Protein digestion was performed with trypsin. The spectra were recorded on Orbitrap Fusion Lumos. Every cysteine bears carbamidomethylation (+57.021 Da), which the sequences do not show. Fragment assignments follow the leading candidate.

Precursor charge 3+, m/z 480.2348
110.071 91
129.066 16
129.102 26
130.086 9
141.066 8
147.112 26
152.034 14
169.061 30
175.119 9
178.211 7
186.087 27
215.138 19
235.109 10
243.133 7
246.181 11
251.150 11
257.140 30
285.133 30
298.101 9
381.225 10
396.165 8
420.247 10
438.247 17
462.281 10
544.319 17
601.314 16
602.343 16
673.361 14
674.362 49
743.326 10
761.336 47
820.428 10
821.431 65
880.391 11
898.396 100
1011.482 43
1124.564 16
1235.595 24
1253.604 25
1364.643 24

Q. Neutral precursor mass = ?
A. 1437.683 Da, where the mass equals 3 times (m/z − 1.00728).

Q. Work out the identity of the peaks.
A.
y1 147.112
y3 381.225
y4 438.247
y5 601.314
y6 761.336
y7 898.396
y8 1011.482
y9 1124.564
y10 1253.604
b2 186.087
y1-H2O 129.102
y1-NH3 130.086
y10-H2O 1235.595
y11-NH3 1364.643
b2-NH3 169.061
b3-NH3 298.101
EI-CO internal 215.138
EI internal 243.133
LH internal 251.150
immonium H 110.071

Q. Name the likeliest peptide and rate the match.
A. GQEILHCYGPHK
Confidence: 99%

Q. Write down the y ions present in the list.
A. y1, y3, y4, y5, y6, y7, y8, y9 and y10.

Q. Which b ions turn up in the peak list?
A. b2.

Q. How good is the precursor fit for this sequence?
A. By calculation the m/z is 480.2347, which means an error of +0.2 ppm.

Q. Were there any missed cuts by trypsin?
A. Zero.